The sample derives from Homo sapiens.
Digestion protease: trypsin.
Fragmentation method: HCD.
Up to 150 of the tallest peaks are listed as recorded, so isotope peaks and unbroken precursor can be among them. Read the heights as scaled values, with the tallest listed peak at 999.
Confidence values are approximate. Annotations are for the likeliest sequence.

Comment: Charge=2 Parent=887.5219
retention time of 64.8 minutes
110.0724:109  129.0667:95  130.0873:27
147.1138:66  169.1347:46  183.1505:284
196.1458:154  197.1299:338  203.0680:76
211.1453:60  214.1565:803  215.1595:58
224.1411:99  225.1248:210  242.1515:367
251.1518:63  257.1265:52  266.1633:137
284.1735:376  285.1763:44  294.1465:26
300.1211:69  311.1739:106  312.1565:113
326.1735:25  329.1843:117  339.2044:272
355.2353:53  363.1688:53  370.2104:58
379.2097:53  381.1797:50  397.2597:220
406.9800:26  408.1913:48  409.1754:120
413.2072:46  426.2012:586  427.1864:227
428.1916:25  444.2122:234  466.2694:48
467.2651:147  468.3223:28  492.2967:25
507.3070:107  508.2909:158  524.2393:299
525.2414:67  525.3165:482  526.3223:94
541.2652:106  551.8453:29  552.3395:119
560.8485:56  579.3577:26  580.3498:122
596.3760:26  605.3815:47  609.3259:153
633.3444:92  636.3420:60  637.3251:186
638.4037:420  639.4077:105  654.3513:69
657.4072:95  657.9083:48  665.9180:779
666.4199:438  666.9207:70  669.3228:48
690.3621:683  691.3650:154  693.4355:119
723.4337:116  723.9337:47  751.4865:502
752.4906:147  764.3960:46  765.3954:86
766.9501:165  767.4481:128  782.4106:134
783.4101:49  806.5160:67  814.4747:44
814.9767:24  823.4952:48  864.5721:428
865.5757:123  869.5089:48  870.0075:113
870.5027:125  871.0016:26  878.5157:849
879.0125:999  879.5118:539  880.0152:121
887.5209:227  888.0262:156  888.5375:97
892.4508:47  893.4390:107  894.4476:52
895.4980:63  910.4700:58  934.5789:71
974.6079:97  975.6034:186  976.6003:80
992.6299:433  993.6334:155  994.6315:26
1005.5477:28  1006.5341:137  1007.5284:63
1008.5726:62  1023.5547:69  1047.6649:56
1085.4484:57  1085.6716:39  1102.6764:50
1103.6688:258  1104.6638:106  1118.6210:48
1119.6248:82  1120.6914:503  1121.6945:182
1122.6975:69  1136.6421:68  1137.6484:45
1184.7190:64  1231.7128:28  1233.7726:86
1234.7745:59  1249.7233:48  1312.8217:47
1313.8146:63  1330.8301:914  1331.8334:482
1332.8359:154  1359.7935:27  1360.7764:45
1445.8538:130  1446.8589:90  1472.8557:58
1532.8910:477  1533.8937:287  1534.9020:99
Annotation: [(110.0724, "immonium H"), (130.0873, "y1-NH3"), (147.1138, "y1"), (183.1505, "PI-CO internal"), (203.0680, "SD internal"), (211.1453, "PI internal"), (214.1565, "a2"), (215.1595, "a2 iso1"), (224.1411, "b2-H2O"), (225.1248, "b2-NH3"), (242.1515, "b2"), (251.1518, "LH internal"), (257.1265, "QQ internal"), (266.1633, "y2-H2O"), (284.1735, "y2"), (285.1763, "y2 iso1"), (300.1211, "SDP internal"), (311.1739, "b3-H2O"), (312.1565, "b3-NH3"), (326.1735, "DPI internal"), (329.1843, "b3"), (339.2044, "PIQ internal"), (355.2353, "QIL internal"), (370.2104, "IQQ internal"), (379.2097, "QLH internal"), (397.2597, "y3"), (413.2072, "ISDP internal"), (426.2012, "b4-H2O"), (427.1864, "b4-NH3"), (428.1916, "b4-NH3 iso1"), (444.2122, "b4"), (467.2651, "PIQQ internal"), (468.3223, "QILI internal"), (492.2967, "IQLH internal"), (507.3070, "y4-H2O"), (508.2909, "y4-NH3"), (524.2393, "b5-NH3"), (525.2414, "b5-NH3 iso1"), (525.3165, "y4"), (526.3223, "y4 iso1"), (541.2652, "b5"), (552.3395, "y9-NH3 2+"), (560.8485, "y9 2+"), (580.3498, "PIQQI internal"), (636.3420, "b6-H2O"), (637.3251, "b6-NH3"), (638.4037, "y5"), (639.4077, "y5 iso1"), (654.3513, "b6"), (657.4072, "y11-NH3 2+"), (657.9083, "y11-NH3 2+ iso1"), (665.9180, "y11 2+"), (666.4199, "y11 2+ iso1"), (666.9207, "y11 2+ iso2"), (693.4355, "PIQQIL internal"), (723.4337, "y12 2+"), (723.9337, "y12 2+ iso1"), (751.4865, "y6"), (752.4906, "y6 iso1"), (764.3960, "b7-H2O"), (766.9501, "y13 2+"), (767.4481, "y13 2+ iso1"), (782.4106, "b7"), (783.4101, "b7 iso1"), (814.4747, "b14 2+"), (814.9767, "b14 2+ iso1"), (823.4952, "y14 2+"), (864.5721, "y7"), (865.5757, "y7 iso1"), (878.5157, "precursor-H2O 2+"), (879.0125, "precursor-NH3 2+"), (879.5118, "precursor-NH3 2+ iso1"), (880.0152, "precursor-NH3 2+ iso2"), (887.5209, "precursor 2+"), (888.0262, "precursor 2+ iso1"), (892.4508, "b8-H2O"), (893.4390, "b8-NH3"), (894.4476, "b8-NH3 iso1"), (910.4700, "b8"), (975.6034, "y8-NH3"), (976.6003, "y8-NH3 iso1"), (992.6299, "y8"), (993.6334, "y8 iso1"), (994.6315, "y8 iso2"), (1005.5477, "b9-H2O"), (1006.5341, "b9-NH3"), (1007.5284, "b9-NH3 iso1"), (1023.5547, "b9"), (1103.6688, "y9-NH3"), (1104.6638, "y9-NH3 iso1"), (1118.6210, "b10-H2O"), (1120.6914, "y9"), (1121.6945, "y9 iso1"), (1122.6975, "y9 iso2"), (1136.6421, "b10"), (1137.6484, "b10 iso1"), (1231.7128, "b11-H2O"), (1233.7726, "y10"), (1234.7745, "y10 iso1"), (1249.7233, "b11"), (1313.8146, "y11-NH3"), (1330.8301, "y11"), (1331.8334, "y11 iso1"), (1332.8359, "y11 iso2"), (1445.8538, "y12"), (1446.8589, "y12 iso1"), (1472.8557, "b13-H2O"), (1532.8910, "y13"), (1533.8937, "y13 iso1"), (1534.9020, "y13 iso2")]
Best candidate: QISDPIQQILIQLHK
ID confidence: 0.99
Modified residues: none
Share of listed intensity explained: 85%
Protein: Serine/threonine-protein kinase Nek10 (NEK10, Q6ZWH5)
Protein positions: 1027-1041
Organism: Homo sapiens
Neutral mass: 1773.029 Da